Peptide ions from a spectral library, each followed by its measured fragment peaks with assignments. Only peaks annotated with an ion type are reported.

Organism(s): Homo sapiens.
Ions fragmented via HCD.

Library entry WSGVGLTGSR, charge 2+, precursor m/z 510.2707
159.0918, 78 (imm(W))
175.1193, 29 (y1)
214.1188, 30 (internal GVG)
246.1246, 55 (a2)
262.1501, 7 (y2)
274.1192, 30 (b2)
313.1304, 6 (b3-H2O)
319.1744, 11 (y3)
327.2029, 10 (internal GVGL)
331.1410, 12 (b3)
420.2190, 33 (y4)
533.3020, 5 (y5)
590.3275, 100 (y6)
689.3916, 7 (y7)
746.4165, 81 (y8)
833.4505, 70 (y9)
Est. probability: 0.99

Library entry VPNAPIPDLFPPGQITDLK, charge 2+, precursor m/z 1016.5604
120.0807, 4 (imm(F))
129.1023, 5 (y1-H2O)
130.0859, 4 (y1-NH3)
147.1126, 14 (y1)
169.0977, 3 (internal AP)
169.1336, 6 (a2)
183.1486, 12 (internal PI-CO)
197.1278, 6 (b2)
211.1430, 4 (internal PI)
212.1032, 21 (internal PN)
213.0861, 6 (internal PD)
260.1958, 16 (y2)
283.1398, 54 (internal PNA)
311.1713, 14 (b3)
326.1691, 6 (internal IPD)
354.2132, 20 (a4)
375.2189, 3 (y3)
380.1915, 10 (internal PNAP)
382.2081, 50 (b4)
473.2383, 4 (internal PDLF)
476.2635, 14 (y4)
479.2599, 14 (b5)
564.3516, 21 (a6)
589.3514, 4 (y5)
592.3456, 59 (b6)
683.3730, 4 (internal PIPDLF)
720.8853, 11 (y13 2+)
721.3925, 11 (y13 2+ M+1)
871.4828, 11 (y8)
917.4965, 4 (b9)
950.5260, 6 (y9-H2O)
967.0185, 11 (y18 2+)
967.5175, 15 (y18 2+ M+1)
968.5425, 100 (y9)
1064.5698, 24 (b10)
1115.6080, 18 (y10)
1228.6798, 11 (y11)
1440.7860, 52 (y13)
1650.9186, 19 (y15)
Est. probability: 0.99

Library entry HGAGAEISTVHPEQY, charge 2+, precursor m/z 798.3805
101.0713, 7 (imm(Q))
110.0717, 76 (imm(H))
136.0757, 8 (imm(Y))
167.0930, 4 (a2)
195.0880, 67 (b2)
201.1235, 2 (internal IS)
227.1034, 12 (internal PE)
235.1194, 4 (internal HP)
248.1149, 11 (b3-H2O)
266.1252, 16 (b3)
292.1300, 18 (y2-H2O)
293.1132, 10 (y2-NH3)
310.1402, 24 (y2)
314.1718, 4 (internal AEI)
323.1474, 7 (b4)
355.1622, 35 (internal PEQ)
394.1855, 14 (b5)
495.2298, 3 (a6)
518.2272, 7 (y4-H2O)
519.2112, 8 (y4-NH3)
523.2287, 16 (b6)
530.7612, 21 (b11 2+)
536.2362, 100 (y4)
579.2898, 8 (b12 2+)
608.3179, 4 (a7)
636.3119, 18 (b7)
637.3010, 4 (y11 2+)
643.8105, 39 (b13 2+)
655.2789, 14 (y5-H2O)
673.2943, 20 (y5)
698.8355, 4 (b14-H2O 2+)
707.8380, 34 (b14 2+)
789.3718, 29 (prec-H2O 2+)
806.3831, 4 (b9-H2O)
824.3995, 3 (b9)
873.4001, 3 (y7)
895.4622, 8 (a10)
905.4393, 13 (b10-H2O)
923.4616, 39 (b10)
960.4407, 17 (y8)
1032.5249, 21 (a11)
1060.5204, 88 (b11)
1073.5258, 9 (y9)
1202.5585, 8 (y10)
1330.6118, 12 (y12)
1401.6807, 15 (y13)
1458.6891, 22 (y14)
Est. probability: 0.99